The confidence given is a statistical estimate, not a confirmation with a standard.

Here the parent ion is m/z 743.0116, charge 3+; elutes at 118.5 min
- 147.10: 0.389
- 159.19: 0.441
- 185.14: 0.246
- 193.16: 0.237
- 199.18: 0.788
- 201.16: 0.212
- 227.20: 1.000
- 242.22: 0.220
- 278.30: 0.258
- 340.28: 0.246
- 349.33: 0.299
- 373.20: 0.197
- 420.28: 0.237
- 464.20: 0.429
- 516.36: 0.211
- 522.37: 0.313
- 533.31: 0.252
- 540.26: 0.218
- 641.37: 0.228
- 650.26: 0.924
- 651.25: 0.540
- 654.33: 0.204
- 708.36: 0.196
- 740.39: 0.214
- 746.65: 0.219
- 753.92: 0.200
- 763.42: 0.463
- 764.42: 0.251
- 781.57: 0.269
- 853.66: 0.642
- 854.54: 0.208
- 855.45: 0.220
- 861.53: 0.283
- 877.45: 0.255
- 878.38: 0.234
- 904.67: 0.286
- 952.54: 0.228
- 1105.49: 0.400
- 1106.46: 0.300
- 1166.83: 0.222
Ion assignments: {"y1": 147.10, "imm. W": 159.19, "a2": 199.18, "b2": 227.20, "y2": 278.30, "b3": 340.28, "y3": 349.33, "y4": 464.20, "y5": 650.26, "y6": 763.42, "y6 isotope": 764.42, "b8": 861.53, "y7": 877.45, "y8": 1105.49, "y8 isotope": 1106.46}
Best hit: LLLAGYDDFNC(nem)NIWDAMK
P(correct): 99%
Lower-ranked matches: none close
Chemical formula: C101H147N23O30S2 | Calculated monoisotopic mass: 2226.0126 Da | Matched intensity: 51% | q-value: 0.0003 | Measured neutral mass: 2226.013 Da

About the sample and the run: The study covers Homo sapiens and Mus musculus. Sample conditions: extract: in-gel tryptic digest. Digestion of the proteins employed trypsin. The fragmentation method was HCD, and the measurements were made on Orbitrap Fusion Lumos. Fragment tolerance: 0.5 m/z.